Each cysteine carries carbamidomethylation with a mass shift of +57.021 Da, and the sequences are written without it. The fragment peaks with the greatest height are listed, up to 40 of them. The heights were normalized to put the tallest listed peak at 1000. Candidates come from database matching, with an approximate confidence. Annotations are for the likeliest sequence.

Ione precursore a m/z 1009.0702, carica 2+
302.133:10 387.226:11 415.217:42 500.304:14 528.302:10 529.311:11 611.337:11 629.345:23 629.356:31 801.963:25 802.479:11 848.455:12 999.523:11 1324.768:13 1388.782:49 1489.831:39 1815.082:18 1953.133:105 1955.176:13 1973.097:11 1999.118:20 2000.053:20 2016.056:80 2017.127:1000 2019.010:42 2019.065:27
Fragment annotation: y7 at 848.455, y12 at 1388.782, y13 +T at 1489.831, y14++ +I at 801.963, y16 +VI at 1815.082, b3 +SDV at 302.133, b4 +I at 415.217, b5 +I at 528.302, b6 +T at 629.345, b6-H2O at 611.337, a4 at 387.226, parent at 2017.127
Best match: SDVIITPTITKDIVNIM(ox)K (confidence 90%)
Modified residues: oxidation on M17
Elemental formula: C89H157N21O29S
Monoisotopic mass: 2016.1177 Da
Precursor error: +4.0 ppm
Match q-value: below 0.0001
Order taken from the database: S1-D2, P7-K11, D12-K18

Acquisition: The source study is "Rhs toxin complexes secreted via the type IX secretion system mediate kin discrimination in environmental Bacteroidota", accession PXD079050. The sample comes from Chryseobacterium nematophagum. Conditions of this sample: material: culture supernatant (secreted proteins); genotype: wild type; time: overnight culture; extract: TCA precipitation. Cleavage enzyme: trypsin. Acquisition was done on timsTOF HT.